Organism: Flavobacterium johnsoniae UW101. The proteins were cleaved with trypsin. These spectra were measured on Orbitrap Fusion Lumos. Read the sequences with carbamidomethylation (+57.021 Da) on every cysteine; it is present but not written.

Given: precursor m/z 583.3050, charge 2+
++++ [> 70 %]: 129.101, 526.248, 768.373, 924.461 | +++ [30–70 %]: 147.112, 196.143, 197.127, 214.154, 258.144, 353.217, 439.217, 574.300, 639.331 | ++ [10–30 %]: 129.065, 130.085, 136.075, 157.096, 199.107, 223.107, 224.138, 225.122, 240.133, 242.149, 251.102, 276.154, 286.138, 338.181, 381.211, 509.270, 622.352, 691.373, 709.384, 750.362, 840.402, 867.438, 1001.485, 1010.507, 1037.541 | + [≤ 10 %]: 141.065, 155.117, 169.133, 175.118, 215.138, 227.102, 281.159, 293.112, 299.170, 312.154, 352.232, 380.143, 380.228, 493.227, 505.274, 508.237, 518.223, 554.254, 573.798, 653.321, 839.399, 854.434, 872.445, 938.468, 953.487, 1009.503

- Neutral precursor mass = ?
  M = (m/z − 1.00728) × 2 = 1164.595 Da.

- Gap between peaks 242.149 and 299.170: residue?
  The distance between the peaks is 57.021, which fits the residue mass of glycine (G), 57.021.

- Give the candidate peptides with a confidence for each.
  QLGVEISYEK 99%

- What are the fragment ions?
  129.101 → y1-H2O
130.085 → y1-NH3
136.075 → imm(Y)
147.112 → y1
157.096 → internal GV
214.154 → a2
223.107 → internal SY-CO
224.138 → b2-H2O
225.122 → b2-NH3
242.149 → b2
251.102 → internal SY
258.144 → y2-H2O
276.154 → y2
281.159 → b3-H2O
286.138 → internal GVE
293.112 → internal YE
299.170 → b3
380.143 → internal SYE
380.228 → b4-H2O
381.211 → b4-NH3
439.217 → y3
493.227 → internal EISY
508.237 → y4-H2O
509.270 → b5-H2O
526.248 → y4
574.300 → p-H2O++
622.352 → b6-H2O
639.331 → y5
709.384 → b7-H2O
750.362 → y6-H2O
768.373 → y6
867.438 → y7
872.445 → b8-H2O
924.461 → y8
1001.485 → b9-H2O
1037.541 → y9

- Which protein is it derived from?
  3-phosphoshikimate 1-carboxyvinyltransferase (aroA, A5FMM6), residues 111 to 120.

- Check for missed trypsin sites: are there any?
  Missed cleavages: none.

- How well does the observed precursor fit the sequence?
  From the calculated m/z, 583.3086, an error of -6.2 ppm follows.